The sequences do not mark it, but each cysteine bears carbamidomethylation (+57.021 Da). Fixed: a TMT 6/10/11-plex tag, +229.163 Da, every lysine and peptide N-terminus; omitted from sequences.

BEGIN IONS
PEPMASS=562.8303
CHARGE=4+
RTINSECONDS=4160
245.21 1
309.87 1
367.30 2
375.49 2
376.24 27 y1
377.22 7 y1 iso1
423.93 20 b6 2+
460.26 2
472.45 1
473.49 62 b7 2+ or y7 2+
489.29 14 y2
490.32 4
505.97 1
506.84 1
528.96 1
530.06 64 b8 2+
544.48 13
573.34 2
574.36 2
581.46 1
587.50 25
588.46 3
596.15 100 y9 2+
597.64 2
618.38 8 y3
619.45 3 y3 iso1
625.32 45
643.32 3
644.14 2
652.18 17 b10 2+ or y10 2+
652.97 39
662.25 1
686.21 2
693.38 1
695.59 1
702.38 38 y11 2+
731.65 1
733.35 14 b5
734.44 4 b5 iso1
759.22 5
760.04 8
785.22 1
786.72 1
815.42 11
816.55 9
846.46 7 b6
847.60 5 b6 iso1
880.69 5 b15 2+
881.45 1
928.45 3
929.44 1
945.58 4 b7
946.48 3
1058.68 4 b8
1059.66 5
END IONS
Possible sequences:
  YDPGALVIPFSGALELK (99%)
Modifications: only the fixed ones | Formula: C101[13C]8H172N20[15N]2O28 | Matched intensity: 66% | From protein: Obg-like ATPase 1 (OLA1, Q9NTK5) | Location: 254-270 | Precursor neutral mass: 2247.292 Da | Residues whose order the peaks leave open: Y1-A5, P9-L14

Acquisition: In terms of species, the sample is from Homo sapiens. Lysates reduced (TCEP), alkylated (iodoacetamide), SP3 on-bead Lys-C/trypsin digestion, TMT labelling, pooling, high-pH reversed-phase fractionation into 24 fractions; LC-MS/MS with FAIMS on Orbitrap Fusion. The enzyme used for digestion was trypsin. Spectra were recorded on Orbitrap Fusion using CID fragmentation. Fragment tolerance: 0.5 m/z.